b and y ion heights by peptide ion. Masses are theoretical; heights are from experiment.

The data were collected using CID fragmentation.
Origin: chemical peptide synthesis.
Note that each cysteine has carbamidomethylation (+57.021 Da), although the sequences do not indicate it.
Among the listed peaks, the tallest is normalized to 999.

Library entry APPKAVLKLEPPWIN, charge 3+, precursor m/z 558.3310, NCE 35
169.097=1 b2+
233.145=1 b5++
246.145=15 y2+
266.150=1 b3+
282.679=1 b6++
339.221=1 b7++
394.245=1 b4+
403.268=7 b8++
432.224=1 y3+
459.810=6 b9++
465.282=1 b5+
524.332=275 b10++
564.350=2 b6+
572.858=6 b11++
621.384=4 b12++
626.330=48 y5+
640.374=1 y11++
677.434=3 b7+
714.424=184 b13++
752.948=3 y13++
755.372=2 y6+
770.966=999 b14++
801.474=1 y14++
805.529=1 b8+
868.456=2 y7+
918.614=1 b9+
996.551=1 y8+
1047.656=1 b10+

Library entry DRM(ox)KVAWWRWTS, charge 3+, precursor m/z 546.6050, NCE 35
207.098=27 y2+
210.089=9 b3++
272.135=44 b2+
274.136=38 b4++
275.143=11 y4++
323.671=244 b5++
359.189=224 b6++
368.182=80 y5++
393.177=48 y3+
419.171=75 b3+
452.229=336 b7++
461.222=255 y6++
496.741=225 y7++
546.275=4 y8++
547.266=5 b4+
549.278=28 y4+
610.322=39 y9++
623.319=195 b9++
646.334=160 b5+
683.840=74 y10++
716.359=173 b10++
717.371=237 b6+
735.357=999 y5+
766.883=288 b11++
903.451=41 b7+
921.437=535 y6+
992.474=348 y7+
1089.530=3 b8+
1091.542=22 y8+

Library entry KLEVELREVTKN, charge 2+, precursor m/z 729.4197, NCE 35
242.186=19 b2+
261.156=48 y2+
362.203=3 y3+
371.229=14 b3+
430.253=12 y7++
470.297=17 b4+
499.287=15 b8++
544.309=30 y9++
548.822=26 b9++
590.314=56 y5+
599.340=152 b5+
599.346=152 b10++
608.830=27 y10++
663.393=999 b11++
665.372=31 y11++
712.424=211 b6+
746.416=11 y6+
859.500=8 y7+
868.525=5 b7+
988.542=10 y8+
997.568=14 b8+
1087.611=10 y9+
1096.636=15 b9+
1197.684=177 b10+
1216.653=15 y10+
1325.779=9 b11+
1329.737=40 y11+

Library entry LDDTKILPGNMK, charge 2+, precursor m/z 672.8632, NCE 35
229.118=25 b2+
278.153=19 y2+
344.145=64 b3+
392.196=15 y3+
400.232=38 b7++
445.193=203 b4+
449.218=54 y4+
450.770=30 y8++
477.269=8 b9++
501.294=297 y9++
534.290=17 b10++
546.270=999 y5+
558.808=410 y10++
573.288=140 b5+
599.810=22 b11++
616.321=148 y11++
659.354=581 y6+
686.372=293 b6+
772.439=659 y7+
799.456=629 b7+
896.509=30 b8+
900.534=148 y8+
953.530=12 b9+
1001.581=69 y9+
1067.573=65 b10+
1116.608=41 y10+
1198.614=77 b11+
1231.635=7 y11+

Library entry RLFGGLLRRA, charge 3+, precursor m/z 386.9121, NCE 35
201.632=34 y3++
209.134=19 b3++
246.156=115 y2+
258.174=35 y4++
266.156=26 b5++
270.192=153 b2+
322.698=28 b6++
343.227=343 y6++
371.738=365 y7++
379.240=44 b7++
402.257=19 y3+
417.261=97 b3+
445.272=704 y8++
457.290=266 b8++
474.282=148 b4+
501.814=913 y9++
515.341=206 y4+
531.304=999 b5+
535.341=75 b9++
628.425=16 y5+
644.388=432 b6+
685.447=8 y6+
742.468=8 y7+
757.472=24 b7+
889.537=8 y8+
913.573=7 b8+